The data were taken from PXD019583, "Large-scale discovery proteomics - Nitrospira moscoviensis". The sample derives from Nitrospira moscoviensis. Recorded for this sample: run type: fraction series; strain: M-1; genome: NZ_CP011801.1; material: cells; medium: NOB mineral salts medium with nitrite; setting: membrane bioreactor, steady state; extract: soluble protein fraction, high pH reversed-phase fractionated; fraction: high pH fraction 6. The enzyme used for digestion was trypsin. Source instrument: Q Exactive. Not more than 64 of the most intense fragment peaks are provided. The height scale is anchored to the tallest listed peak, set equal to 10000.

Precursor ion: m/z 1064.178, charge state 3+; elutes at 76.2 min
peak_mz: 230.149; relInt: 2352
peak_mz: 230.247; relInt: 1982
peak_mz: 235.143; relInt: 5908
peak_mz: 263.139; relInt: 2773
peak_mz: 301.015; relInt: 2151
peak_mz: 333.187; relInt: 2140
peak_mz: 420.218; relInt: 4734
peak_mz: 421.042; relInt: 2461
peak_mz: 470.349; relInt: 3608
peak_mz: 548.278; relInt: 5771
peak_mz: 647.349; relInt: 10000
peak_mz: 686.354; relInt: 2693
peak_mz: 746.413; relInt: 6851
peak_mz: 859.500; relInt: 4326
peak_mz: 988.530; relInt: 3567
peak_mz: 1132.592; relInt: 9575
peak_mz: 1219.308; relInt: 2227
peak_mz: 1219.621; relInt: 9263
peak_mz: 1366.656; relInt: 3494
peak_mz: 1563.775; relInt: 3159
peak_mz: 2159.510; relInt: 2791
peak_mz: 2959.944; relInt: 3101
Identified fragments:
  333.187 y3 +GTR
  420.218 y4 +S
  548.278 y5 +Q
  647.349 y6 +V
  746.413 y7 +V
  859.500 y8 +I
  988.530 y9 +E
  1132.592 y11 +GS
  1219.621 y12 +S
  263.139 b2 +YV
  1563.775 b14
  235.143 a2
  230.149 internal TK
Best candidate: YVWSATKPEGTLTEGGM[Oxidation]FSGSEIVVQSGTR
Estimated probability: 90%
Molecular formula: C139H216N36O48S; Monoisotopic mass: 3189.5288 Da; Bonds covered: 11 of 29; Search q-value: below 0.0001; Protein match: DUF3047 domain-containing protein (NITMOv2_3649, A0A0K2GGH3); Position in protein: 136-165; Taxon: Nitrospira moscoviensis; Order not shown by the fragments: Y1-V2, W3-E14, G15-F18, G20-S21, G28-R30